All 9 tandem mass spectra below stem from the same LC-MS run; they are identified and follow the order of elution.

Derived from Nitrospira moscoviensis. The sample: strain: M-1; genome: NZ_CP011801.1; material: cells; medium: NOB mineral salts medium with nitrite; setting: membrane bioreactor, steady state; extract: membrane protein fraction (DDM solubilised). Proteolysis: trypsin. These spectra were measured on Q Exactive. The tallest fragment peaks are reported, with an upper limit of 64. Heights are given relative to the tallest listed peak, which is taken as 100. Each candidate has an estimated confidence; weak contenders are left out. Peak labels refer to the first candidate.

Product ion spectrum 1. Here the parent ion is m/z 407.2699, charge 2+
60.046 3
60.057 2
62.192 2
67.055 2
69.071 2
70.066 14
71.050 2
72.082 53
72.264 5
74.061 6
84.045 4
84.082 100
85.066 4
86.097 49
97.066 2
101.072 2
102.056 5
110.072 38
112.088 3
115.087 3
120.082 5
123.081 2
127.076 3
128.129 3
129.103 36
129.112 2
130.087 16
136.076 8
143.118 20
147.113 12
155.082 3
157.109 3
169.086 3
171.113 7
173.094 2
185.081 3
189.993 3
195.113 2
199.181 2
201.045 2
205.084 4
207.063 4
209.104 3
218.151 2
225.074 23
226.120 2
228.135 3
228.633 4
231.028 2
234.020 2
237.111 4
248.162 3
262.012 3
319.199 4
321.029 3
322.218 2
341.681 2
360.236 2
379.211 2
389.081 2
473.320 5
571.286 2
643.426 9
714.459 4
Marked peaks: {"72.082": "imm(V)", "84.082": "imm(K-NH3)", "86.097": "imm(L/I)", "112.088": "imm(R-NH3)", "129.103": "y1-H2O", "130.087": "y1-NH3", "143.118": "a2", "147.113": "y1", "171.113": "b2", "228.135": "b3", "322.218": "y6++", "360.236": "y3", "473.320": "y4", "643.426": "y6", "714.459": "y7"}
Proposed sequence: VAGILRGK (0.95)

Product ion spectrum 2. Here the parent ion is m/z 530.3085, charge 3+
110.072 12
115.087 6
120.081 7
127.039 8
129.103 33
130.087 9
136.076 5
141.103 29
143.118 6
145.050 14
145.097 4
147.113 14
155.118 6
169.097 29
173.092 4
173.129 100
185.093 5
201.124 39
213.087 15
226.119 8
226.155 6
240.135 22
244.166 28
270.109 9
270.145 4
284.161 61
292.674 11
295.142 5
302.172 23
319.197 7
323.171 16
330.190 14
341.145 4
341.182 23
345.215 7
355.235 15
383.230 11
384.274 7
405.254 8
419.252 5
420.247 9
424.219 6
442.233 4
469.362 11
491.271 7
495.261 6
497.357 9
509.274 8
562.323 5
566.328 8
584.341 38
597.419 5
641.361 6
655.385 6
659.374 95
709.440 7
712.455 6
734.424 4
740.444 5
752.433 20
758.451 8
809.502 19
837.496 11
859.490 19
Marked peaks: {"129.103": "y1-H2O", "130.087": "y1-NH3", "147.113": "y1", "226.119": "internal GAP", "226.155": "y2-H2O", "240.135": "internal APA", "244.166": "y2", "270.109": "internal PDG", "270.145": "internal ATP", "284.161": "y6-NH3++", "292.674": "y6++", "341.145": "internal PDGA", "341.182": "internal PAAT", "345.215": "y3", "384.274": "b3", "419.252": "b8++", "469.362": "a4", "497.357": "b4", "509.274": "internal PAPAAT", "566.328": "y6-H2O", "584.341": "y6", "655.385": "y7", "709.440": "b6", "734.424": "y8-H2O", "752.433": "y8", "809.502": "a8", "837.496": "b8"}
Proposed sequence: RVKIPDGAPAPAATPK (0.90)

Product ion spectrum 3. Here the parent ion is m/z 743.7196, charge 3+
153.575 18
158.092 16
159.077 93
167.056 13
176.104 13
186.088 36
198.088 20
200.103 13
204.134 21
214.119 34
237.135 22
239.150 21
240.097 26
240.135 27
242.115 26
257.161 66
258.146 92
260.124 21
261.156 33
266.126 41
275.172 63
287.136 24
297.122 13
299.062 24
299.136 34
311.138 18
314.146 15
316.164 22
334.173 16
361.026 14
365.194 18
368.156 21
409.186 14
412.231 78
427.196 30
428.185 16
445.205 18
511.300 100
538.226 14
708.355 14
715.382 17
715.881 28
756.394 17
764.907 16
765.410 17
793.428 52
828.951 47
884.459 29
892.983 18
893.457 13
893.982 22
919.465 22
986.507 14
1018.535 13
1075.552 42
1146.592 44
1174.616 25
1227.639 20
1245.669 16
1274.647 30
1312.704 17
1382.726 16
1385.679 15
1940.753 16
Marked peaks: {"158.092": "internal GQ-CO", "159.077": "b2", "186.088": "internal GQ", "200.103": "internal QA", "237.135": "internal VH", "242.115": "b3-H2O", "257.161": "y2-H2O", "258.146": "y2-NH3", "260.124": "b3", "266.126": "internal HQ", "275.172": "y2", "287.136": "internal TGQ", "299.136": "b4-H2O", "314.146": "internal GQQ", "365.194": "internal VHQ", "412.231": "y3", "427.196": "b5-H2O", "445.205": "b5", "511.300": "y4", "715.382": "y12++", "715.881": "y12++ isotope", "793.428": "y14++", "828.951": "y15++", "884.459": "y16-NH3++", "892.983": "y16++"}
Proposed sequence: TGTGQQAGVYQTRLAADVHQK (0.99)

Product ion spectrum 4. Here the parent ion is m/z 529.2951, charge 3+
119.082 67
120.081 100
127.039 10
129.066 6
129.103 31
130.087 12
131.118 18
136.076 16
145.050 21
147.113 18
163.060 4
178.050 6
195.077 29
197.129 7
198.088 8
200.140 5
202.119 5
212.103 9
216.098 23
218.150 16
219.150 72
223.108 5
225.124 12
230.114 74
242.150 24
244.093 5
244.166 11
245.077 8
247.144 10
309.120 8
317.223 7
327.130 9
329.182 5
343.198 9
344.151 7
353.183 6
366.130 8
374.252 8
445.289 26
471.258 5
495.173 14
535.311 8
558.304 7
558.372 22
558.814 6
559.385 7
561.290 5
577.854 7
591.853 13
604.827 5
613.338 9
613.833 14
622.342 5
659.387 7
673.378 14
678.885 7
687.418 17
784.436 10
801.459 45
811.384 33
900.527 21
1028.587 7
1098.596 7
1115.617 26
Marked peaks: {"129.103": "y1-H2O", "130.087": "y1-NH3", "147.113": "y1", "200.140": "y2-H2O", "202.119": "a2", "212.103": "b2-H2O", "218.150": "y2", "230.114": "b2", "329.182": "internal LQS", "343.198": "b3", "374.252": "y3", "445.289": "y4", "471.258": "b4", "558.372": "y5", "613.338": "y11-H2O++", "613.833": "y11-NH3++", "622.342": "y11++", "678.885": "y12++", "687.418": "y6", "784.436": "y7-NH3", "801.459": "y7", "900.527": "y8", "1028.587": "y9", "1098.596": "y10-NH3", "1115.617": "y10"}
Proposed sequence: TQLQSQVNELARAK (0.99)

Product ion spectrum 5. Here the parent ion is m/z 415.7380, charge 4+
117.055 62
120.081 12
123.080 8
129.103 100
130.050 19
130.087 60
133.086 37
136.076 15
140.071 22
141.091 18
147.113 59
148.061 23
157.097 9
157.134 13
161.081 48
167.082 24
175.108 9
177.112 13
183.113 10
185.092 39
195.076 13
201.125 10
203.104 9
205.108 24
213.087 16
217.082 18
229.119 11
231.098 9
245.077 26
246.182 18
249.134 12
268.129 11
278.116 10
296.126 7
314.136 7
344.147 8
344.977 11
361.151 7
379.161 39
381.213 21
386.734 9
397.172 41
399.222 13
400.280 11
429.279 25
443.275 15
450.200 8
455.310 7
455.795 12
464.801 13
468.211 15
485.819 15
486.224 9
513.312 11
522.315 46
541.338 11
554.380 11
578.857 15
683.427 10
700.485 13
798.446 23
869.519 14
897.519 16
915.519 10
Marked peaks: {"129.103": "y1-H2O", "130.087": "y1-NH3", "147.113": "y1", "203.104": "a2", "213.087": "b2-H2O", "231.098": "b2", "246.182": "y2", "314.136": "b3-H2O", "344.147": "internal DEV", "400.280": "y7++", "455.310": "internal LRGK", "455.795": "y8-H2O++", "464.801": "y8++", "486.224": "b5-H2O", "513.312": "y9-H2O++", "522.315": "y9++", "578.857": "y10++", "700.485": "y6"}
Proposed sequence: ETTTALDEVLRGKVK (0.99)

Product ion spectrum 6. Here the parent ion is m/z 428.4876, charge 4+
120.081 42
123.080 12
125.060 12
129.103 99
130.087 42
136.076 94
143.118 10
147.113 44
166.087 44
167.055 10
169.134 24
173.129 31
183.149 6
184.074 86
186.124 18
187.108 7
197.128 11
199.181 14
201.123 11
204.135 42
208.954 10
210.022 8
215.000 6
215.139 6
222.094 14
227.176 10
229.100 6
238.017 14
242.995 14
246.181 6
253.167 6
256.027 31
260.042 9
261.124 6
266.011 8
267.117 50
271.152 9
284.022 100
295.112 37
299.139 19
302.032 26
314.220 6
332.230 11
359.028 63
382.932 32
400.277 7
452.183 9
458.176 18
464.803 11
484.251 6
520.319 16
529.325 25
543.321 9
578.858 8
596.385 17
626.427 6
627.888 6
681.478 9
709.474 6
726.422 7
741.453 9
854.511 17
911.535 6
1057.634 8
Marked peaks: {"129.103": "y1-H2O", "130.087": "y1-NH3", "136.076": "imm(Y)", "147.113": "y1", "186.124": "y2-H2O", "187.108": "y2-NH3", "204.135": "y2", "267.117": "a2", "295.112": "b2", "314.220": "y3-H2O", "332.230": "y3", "400.277": "y7++", "458.176": "b3", "464.803": "y8++", "520.319": "y9-H2O++", "529.325": "y9++", "578.858": "y10++", "1057.634": "y9"}
Proposed sequence: MYYPVEEIRVVKGK (0.99)

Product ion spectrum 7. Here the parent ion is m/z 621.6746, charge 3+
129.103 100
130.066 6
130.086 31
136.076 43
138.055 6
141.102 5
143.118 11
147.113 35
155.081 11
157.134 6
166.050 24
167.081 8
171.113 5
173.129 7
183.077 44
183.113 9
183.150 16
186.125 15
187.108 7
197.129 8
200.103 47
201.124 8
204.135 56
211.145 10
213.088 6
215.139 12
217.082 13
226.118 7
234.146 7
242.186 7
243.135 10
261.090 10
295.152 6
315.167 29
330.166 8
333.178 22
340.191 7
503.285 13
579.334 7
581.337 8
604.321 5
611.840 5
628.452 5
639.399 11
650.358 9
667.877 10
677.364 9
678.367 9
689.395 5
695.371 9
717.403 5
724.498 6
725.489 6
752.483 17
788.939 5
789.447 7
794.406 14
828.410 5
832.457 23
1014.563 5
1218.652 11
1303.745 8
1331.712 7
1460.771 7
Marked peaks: {"129.103": "y1-H2O", "130.086": "y1-NH3", "147.113": "y1", "183.077": "b2-NH3", "186.125": "y2-H2O", "187.108": "y2-NH3", "200.103": "b2", "204.135": "y2", "315.167": "y3-H2O", "330.166": "internal SEI", "333.178": "y3", "503.285": "y5", "650.358": "y6", "667.877": "y13++", "788.939": "y15++", "789.447": "y15++ isotope", "794.406": "y8", "832.457": "y16++"}
Proposed sequence: AQSEILSRALGSFGIEGK (0.99)

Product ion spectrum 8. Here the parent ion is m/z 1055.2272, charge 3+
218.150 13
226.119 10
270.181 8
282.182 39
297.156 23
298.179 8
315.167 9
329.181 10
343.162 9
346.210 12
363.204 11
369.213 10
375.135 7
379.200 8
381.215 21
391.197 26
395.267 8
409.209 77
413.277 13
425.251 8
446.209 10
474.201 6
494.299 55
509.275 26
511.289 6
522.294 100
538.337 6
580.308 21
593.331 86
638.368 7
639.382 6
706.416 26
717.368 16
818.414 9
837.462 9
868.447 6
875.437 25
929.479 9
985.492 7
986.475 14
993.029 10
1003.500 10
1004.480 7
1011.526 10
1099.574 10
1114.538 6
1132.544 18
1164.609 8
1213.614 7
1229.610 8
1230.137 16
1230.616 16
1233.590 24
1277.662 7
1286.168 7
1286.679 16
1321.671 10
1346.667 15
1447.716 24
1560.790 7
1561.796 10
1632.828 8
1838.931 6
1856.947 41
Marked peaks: {"218.150": "y2", "226.119": "internal PQ", "282.182": "internal PLA", "297.156": "internal PQA", "298.179": "internal LSP", "329.181": "y3-NH3", "343.162": "internal EGGV", "346.210": "y3", "369.213": "internal SPLA", "375.135": "internal MEGG", "381.215": "a4", "391.197": "b4-H2O", "395.267": "internal PLAL", "409.209": "b4", "425.251": "internal KPQA", "494.299": "a5", "509.275": "y4", "511.289": "internal PQAIT", "522.294": "b5", "580.308": "y5", "593.331": "b6", "706.416": "b7", "717.368": "y6", "818.414": "y7", "837.462": "b8", "875.437": "y8", "985.492": "y9-H2O", "986.475": "y9-NH3", "993.029": "y18++", "1003.500": "y9", "1099.574": "y21++", "1114.538": "y10-H2O", "1132.544": "y10", "1164.609": "b23-H2O++", "1229.610": "y23++", "1233.590": "y11", "1277.662": "y24-NH3++", "1286.168": "y24++", "1286.679": "y24++ isotope", "1321.671": "y25++", "1346.667": "y12", "1447.716": "y13", "1560.790": "y14", "1561.796": "y14 isotope", "1838.931": "y17-H2O", "1856.947": "y17"}
Proposed sequence: [-17.0265]-QLSPLALMEGGVKPQAITLTEQGTHAYQAK (0.99)

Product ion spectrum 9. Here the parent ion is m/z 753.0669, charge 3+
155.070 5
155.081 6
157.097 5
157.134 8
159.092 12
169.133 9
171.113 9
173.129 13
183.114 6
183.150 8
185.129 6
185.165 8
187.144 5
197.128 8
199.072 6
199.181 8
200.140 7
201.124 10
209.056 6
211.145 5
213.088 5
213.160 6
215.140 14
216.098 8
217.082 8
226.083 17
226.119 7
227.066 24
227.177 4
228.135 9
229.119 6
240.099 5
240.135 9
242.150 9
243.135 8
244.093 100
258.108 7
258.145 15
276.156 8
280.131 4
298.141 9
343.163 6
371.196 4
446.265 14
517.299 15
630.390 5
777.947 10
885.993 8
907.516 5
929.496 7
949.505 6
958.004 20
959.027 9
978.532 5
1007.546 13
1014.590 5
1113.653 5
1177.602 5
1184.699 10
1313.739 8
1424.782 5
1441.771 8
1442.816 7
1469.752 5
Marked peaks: {"157.097": "internal VG", "157.134": "internal IA-CO", "171.113": "internal AV", "185.129": "internal IA", "185.165": "internal VI-CO", "199.072": "internal SE-H2O", "200.140": "internal QV-CO", "201.124": "internal VE-CO", "213.160": "internal VI", "215.140": "internal EL-CO", "216.098": "a2", "217.082": "internal SE", "226.083": "b2-H2O", "227.066": "b2-NH3", "228.135": "internal QV", "229.119": "internal VE", "240.099": "internal QE-H2O", "242.150": "internal LQ", "243.135": "internal EL", "244.093": "b2", "258.108": "internal QE", "258.145": "y2-H2O", "276.156": "y2", "343.163": "b3", "446.265": "y4", "517.299": "y5", "630.390": "y6", "777.947": "y14++", "885.993": "y16++", "929.496": "y17++", "949.505": "y18-NH3++", "958.004": "y18++", "1007.546": "y19++", "1014.590": "y9", "1113.653": "y10", "1184.699": "y11", "1313.739": "y12", "1424.782": "y13-NH3"}
Proposed sequence: DQVGSSELQEAVERVIAGLEK (0.90)